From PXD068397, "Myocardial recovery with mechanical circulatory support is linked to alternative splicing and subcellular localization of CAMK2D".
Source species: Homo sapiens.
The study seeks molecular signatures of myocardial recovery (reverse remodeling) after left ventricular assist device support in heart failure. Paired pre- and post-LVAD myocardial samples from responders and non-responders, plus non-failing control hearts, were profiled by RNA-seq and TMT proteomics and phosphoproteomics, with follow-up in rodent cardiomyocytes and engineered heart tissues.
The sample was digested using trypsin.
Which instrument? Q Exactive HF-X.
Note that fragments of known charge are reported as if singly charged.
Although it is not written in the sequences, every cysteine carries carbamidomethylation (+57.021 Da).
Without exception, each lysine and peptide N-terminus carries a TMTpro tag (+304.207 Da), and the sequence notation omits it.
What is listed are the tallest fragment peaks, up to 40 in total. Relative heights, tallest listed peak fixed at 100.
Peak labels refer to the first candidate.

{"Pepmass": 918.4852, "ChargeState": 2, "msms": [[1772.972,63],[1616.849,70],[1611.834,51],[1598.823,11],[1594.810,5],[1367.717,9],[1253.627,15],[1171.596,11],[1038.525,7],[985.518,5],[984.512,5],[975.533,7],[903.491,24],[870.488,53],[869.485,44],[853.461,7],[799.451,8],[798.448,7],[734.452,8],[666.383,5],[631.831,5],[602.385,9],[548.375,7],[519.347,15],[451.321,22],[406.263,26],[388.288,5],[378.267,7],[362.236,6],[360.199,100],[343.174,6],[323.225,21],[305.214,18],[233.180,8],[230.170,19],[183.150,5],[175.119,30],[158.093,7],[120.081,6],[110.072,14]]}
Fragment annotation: 158.093 (y1-NH3) | 175.119 (y1) | 305.214 (cleaved tag) | 343.174 (y4-NH3) | 360.199 (y4) | 378.267 (a1) | 406.263 (b1) | 519.347 (b2) | 602.385 (b3-CH4SO) | 666.383 (b3) | 798.448 (y8) | 869.485 (y9) | 903.491 (b5-CH4SO) | 984.512 (y10) | 985.518 (y10 isotope) | 1038.525 (b6) | 1253.627 (y12-CH4SO)
Peptide call: TLM(ox)WDAPLLDGGAR (confidence 0.98)
PTMs: oxidation on M3; Explained intensity: 44%; Backbone bonds with an ion: 8 of 13; Source protein: Titin (TTN, Q8WZ42); Protein's organism: Homo sapiens